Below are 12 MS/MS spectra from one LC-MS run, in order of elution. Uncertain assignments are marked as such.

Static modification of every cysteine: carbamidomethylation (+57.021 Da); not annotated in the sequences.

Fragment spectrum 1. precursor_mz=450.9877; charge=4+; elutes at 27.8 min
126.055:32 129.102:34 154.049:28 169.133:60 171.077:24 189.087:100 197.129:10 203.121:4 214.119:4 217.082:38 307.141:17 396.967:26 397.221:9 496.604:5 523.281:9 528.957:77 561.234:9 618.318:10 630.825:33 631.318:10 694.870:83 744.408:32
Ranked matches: {"SEPVKLRPHNQAHCK": "fairly confident, 90%"}
Elemental formula: C76H125N27O22S; Error: +0.2 ppm; Residues whose order the peaks leave open: S1-E2, L6-H13, C14-K15
Assigned peaks: 129.102 is y1-H2O | 169.133 is internal PV-CO | 189.087 is a2 | 197.129 is internal PV | 217.082 is b2 | 307.141 is y2 | 396.967 is y13^4 | 397.221 is y13^4 isotope | 496.604 is y12^3 | 523.281 is b5-H2O | 528.957 is y13^3 | 630.825 is y10^2 | 694.870 is y11^2 | 744.408 is y12^2

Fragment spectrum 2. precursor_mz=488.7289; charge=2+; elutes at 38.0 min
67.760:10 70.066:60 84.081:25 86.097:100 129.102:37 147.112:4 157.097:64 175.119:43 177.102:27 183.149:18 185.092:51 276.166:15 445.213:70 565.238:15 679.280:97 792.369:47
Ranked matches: {"SPINCETR": "confident, 99%"}
Elemental formula: C38H65N13O15S; Error: -1.2 ppm; Residues whose order the peaks leave open: C5-E6
Assigned peaks: 70.066 is immonium P | 86.097 is immonium L/I | 157.097 is a2 | 175.119 is y1 | 185.092 is b2 | 276.166 is y2 | 445.213 is y7^2 | 565.238 is y4 | 679.280 is y5 | 792.369 is y6

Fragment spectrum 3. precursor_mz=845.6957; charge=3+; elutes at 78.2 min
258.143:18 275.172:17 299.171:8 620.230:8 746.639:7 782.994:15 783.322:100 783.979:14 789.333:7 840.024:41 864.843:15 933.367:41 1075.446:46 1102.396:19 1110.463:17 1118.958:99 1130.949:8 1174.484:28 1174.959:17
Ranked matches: {"GLQSGNLHTTATDHCCFCAEQK": "fairly confident, 90%"}
Elemental formula: C102H159N33O37S3; Error: -3.3 ppm; Residues whose order the peaks leave open: G1-Q3, G5-L7, T9-D13, C15-E20, Q21-K22
Assigned peaks: 258.143 is y2-NH3 | 275.172 is y2 | 299.171 is b3 | 620.230 is y9^2 | 840.024 is prec-NH3^3 | 864.843 is y14^2 | 933.367 is y15^2 | 1075.446 is y18^2 | 1102.396 is y8 | 1110.463 is y19-NH3^2 | 1118.958 is y19^2 | 1130.949 is b20^2 | 1174.484 is y20-NH3^2

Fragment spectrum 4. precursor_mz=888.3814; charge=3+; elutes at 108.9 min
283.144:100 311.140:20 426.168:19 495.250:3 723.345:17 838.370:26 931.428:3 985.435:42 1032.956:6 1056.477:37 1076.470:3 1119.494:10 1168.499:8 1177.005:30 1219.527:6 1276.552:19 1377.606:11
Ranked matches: {"YFDSSSDGKNGQTGYAFDNNGGYAK": "fairly confident, 90%"}
Elemental formula: C115H159N31O43; Error: +0.6 ppm; Residues whose order the peaks leave open: Y1-F2, S4-D7, G8-Q12, G21-K25
Assigned peaks: 283.144 is a2 | 311.140 is b2 | 426.168 is b3 | 495.250 is y5 | 723.345 is y7 | 838.370 is y8 | 931.428 is y18^2 | 985.435 is y9 | 1056.477 is y10 | 1119.494 is y22^2 | 1168.499 is y23-NH3^2 | 1177.005 is y23^2 | 1219.527 is y11 | 1276.552 is y12 | 1377.606 is y13

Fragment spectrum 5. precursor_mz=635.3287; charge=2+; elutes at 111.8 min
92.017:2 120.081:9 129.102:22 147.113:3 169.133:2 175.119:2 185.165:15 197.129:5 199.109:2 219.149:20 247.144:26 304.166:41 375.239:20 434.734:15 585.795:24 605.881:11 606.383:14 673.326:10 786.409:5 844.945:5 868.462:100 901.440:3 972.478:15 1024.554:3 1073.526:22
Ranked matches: {"VPTADIYYATR": "tentative, 50%", "VPTADLYYATR": "tentative, 50%"}
The sequence fits with Ile and with Leu.
Assigned peaks for the first candidate: 169.133 is a2 | 175.119 is y1 | 197.129 is b2 | 585.795 is y10^2 | 673.326 is y5 | 786.409 is y6 | 901.440 is y7 | 972.478 is y8 | 1073.526 is y9

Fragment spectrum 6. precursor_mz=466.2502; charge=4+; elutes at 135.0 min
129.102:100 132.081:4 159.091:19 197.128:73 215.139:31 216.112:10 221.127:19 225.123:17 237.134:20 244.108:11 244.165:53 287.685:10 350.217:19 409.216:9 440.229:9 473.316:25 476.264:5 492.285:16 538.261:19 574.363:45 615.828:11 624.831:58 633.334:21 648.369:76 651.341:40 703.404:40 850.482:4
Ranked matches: {"ELGWKPAETFETGIRK": "fairly confident, 90%"}
Elemental formula: C85H132N22O25; Error: -0.9 ppm; Residues whose order the peaks leave open: E1-K5, P6-E8, T9-F10, G13-K16
Assigned peaks: 129.102 is y1-H2O | 159.091 is immonium W | 215.139 is a2 | 225.123 is b2-H2O | 287.685 is y5^2 | 473.316 is y4 | 476.264 is y8^2 | 574.363 is y5 | 615.828 is y11-H2O^2 | 624.831 is y11^2 | 703.404 is y6

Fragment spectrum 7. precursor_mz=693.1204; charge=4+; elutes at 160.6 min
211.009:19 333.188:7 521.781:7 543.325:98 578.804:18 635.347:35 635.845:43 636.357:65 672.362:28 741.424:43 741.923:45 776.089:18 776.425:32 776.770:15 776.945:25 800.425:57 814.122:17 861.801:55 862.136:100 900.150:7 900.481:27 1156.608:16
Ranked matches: {"ADGSIIRFDGNAAVLLNNKQEPIGTR": "fairly confident, 90%"}
Elemental formula: C119H197N37O39; Error: -1.6 ppm; Residues whose order the peaks leave open: G3-I5, I6-A12, V14-L15, N18-K19, P22-I23, G24-R26
Assigned peaks: 333.188 is y3 | 521.781 is y9^2 | 543.325 is y5 | 578.804 is y10^2 | 635.347 is y11^2 | 635.845 is y11^2 isotope | 672.362 is y6 | 741.424 is y13^2 | 741.923 is y13^2 isotope | 776.089 is y21^3 | 776.425 is y21^3 isotope | 776.945 is y14^2 | 800.425 is y7 | 861.801 is y24^3 | 862.136 is y24^3 isotope | 900.150 is y25^3 | 1156.608 is y10

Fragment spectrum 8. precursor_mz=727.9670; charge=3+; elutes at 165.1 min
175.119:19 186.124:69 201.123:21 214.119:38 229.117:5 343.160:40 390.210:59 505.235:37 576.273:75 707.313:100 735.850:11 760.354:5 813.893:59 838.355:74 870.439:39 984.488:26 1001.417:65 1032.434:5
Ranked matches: {"EVEQESFNSMYMMADSGAR": "fairly confident, 90%"}
Elemental formula: C89H136N24O34S3; Error: -1.0 ppm; Residues whose order the peaks leave open: E1-V2, E3-M10, S16-A18
Assigned peaks: 175.119 is y1 | 201.123 is a2 | 229.117 is b2 | 390.210 is y4 | 505.235 is y5 | 576.273 is y6 | 707.313 is y7 | 838.355 is y8 | 1001.417 is y9 | 1032.434 is b9-H2O

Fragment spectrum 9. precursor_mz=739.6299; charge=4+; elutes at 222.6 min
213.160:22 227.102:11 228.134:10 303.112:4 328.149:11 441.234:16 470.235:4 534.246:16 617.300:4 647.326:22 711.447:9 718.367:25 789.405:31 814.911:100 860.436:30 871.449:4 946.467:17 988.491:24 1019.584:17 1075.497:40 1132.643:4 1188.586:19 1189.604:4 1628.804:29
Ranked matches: {"AKAPMISVNCAAIPETLIESELFGHEK": "fairly confident, 90%"}
Elemental formula: C130H211N33O41S2; Error: +0.8 ppm; Residues whose order the peaks leave open: A1-A12, P14-L17, S20-L22, G24-K27
Assigned peaks: 227.102 is internal PE | 303.112 is internal CAA | 328.149 is internal PET | 441.234 is internal IPET | 470.235 is y4 | 617.300 is y5 | 814.911 is y14^2 | 871.449 is y15^2 | 946.467 is y8 | 1075.497 is y9 | 1188.586 is y10 | 1628.804 is y14

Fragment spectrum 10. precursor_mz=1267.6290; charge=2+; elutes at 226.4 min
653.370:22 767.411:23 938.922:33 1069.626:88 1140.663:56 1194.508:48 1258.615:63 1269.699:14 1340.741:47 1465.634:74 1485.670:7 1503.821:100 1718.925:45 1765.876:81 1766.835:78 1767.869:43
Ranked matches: {"ASYSMEFSKYAEAPSNIVEALVK": "fairly confident, 90%"}
Elemental formula: C114H176N26O37S; Error: +0.9 ppm; Residues whose order the peaks leave open: A1-F7, S8-K9, P14-I17, V18-K23
Assigned peaks: 938.922 is b17^2 | 1069.626 is y10 | 1140.663 is y11 | 1194.508 is b10 | 1258.615 is prec-H2O^2 | 1269.699 is y12 | 1340.741 is y13 | 1465.634 is b13 | 1503.821 is y14 | 1718.925 is y16

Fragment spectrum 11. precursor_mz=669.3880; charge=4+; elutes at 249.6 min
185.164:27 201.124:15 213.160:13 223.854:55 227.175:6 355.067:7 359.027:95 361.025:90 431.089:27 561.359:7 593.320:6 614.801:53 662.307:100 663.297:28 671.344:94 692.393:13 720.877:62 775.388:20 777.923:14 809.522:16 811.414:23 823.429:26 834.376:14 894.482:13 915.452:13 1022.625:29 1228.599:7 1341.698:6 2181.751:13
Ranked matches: {"KQLLIGGVAAAVLVLGGGYAMVSSSGKK": "fairly confident, 90%"}
Elemental formula: C120H208N32O34S; Error: -0.8 ppm; Residues whose order the peaks leave open: K1-V8, G16-Y19, S23-K28
Assigned peaks: 561.359 is b12^2 | 593.320 is y6 | 614.801 is y13^2 | 671.344 is y14^2 | 692.393 is y7 | 720.877 is y15^2 | 809.522 is b8 | 823.429 is y8 | 894.482 is y9 | 1022.625 is b11 | 1228.599 is y13 | 1341.698 is y14

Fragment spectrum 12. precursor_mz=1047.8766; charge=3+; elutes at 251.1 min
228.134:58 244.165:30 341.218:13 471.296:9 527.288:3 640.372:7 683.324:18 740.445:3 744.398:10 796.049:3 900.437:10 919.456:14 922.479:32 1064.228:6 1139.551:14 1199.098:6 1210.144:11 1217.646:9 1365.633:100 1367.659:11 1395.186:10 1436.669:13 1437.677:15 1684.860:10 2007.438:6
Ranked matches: {"INIAEVVGVQVINLDQAPEGYGEFDAGVPK": "fairly confident, 90%"}
Elemental formula: C141H221N35O46; Error: +1.6 ppm; Residues whose order the peaks leave open: I1-N2, A4-V6, V7-Q16, P18-E19, G20-Y21, G22-D25, A26-V28, P29-K30
Assigned peaks: 228.134 is b2 | 244.165 is y2 | 341.218 is b3 | 471.296 is y5 | 640.372 is b6 | 683.324 is y13^2 | 919.456 is y9 | 1139.551 is y11 | 1365.633 is y13 | 1436.669 is y14 | 1437.677 is y14 isotope

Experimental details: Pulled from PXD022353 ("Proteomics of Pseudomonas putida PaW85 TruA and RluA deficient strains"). Species of origin: Pseudomonas putida KT2440. Sample details: strain: PaW85 (KT2440 isogenic); material: whole cells; genotype: truA deletion; medium: M9 glucose + casamino acids; time: mid-log phase. The digestion used trypsin. Acquisition was done on LTQ Orbitrap XL.